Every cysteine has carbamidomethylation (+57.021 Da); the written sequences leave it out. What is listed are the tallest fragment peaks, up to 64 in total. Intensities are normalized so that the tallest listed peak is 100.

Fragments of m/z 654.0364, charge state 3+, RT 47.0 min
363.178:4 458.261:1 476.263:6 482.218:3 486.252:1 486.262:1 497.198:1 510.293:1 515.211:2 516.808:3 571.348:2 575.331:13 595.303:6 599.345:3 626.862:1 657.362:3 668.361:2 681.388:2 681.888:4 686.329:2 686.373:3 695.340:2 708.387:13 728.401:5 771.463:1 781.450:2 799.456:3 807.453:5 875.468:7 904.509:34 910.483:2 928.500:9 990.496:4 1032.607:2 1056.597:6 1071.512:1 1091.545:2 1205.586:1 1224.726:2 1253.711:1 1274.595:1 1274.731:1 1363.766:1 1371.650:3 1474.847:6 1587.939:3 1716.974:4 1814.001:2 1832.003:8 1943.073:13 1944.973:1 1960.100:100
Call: KDEILSLEKPVIIFCR
ID confidence: high, 99%
Modifications: only the fixed ones | Precursor error: +0.5 ppm | Explained intensity: 74% | Bond coverage: 13 of 15 | Precursor neutral mass: 1959.087 Da | Residues whose order the peaks leave open: F14-R16
Ions assigned:
ion	m/z
a4	458.26
y3	482.22
b4	486.25
y8^2	516.81
a5	571.35
y4	595.30
b5	599.35
b11^2	626.86
b6-18	668.36
y11^2	681.39
b6	686.37
y5	708.39
a7	771.46
b7-18	781.45
b7	799.46
y6	807.45
y7	904.51
b8-18	910.48
b8	928.50
y8	1032.61
b9	1056.60
y10	1274.73
y12	1474.85
y13	1587.94
y14	1716.97
y15-18	1814.00
y15	1832.00
prec	1960.10

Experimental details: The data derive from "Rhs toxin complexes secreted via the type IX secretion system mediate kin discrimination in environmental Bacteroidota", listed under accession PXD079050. Taxon: Chryseobacterium nematophagum. Experimental condition: material: culture supernatant (secreted proteins); genotype: wild type; time: overnight culture; extract: TCA precipitation. Protein digestion was performed with trypsin. The measurements were made on timsTOF HT.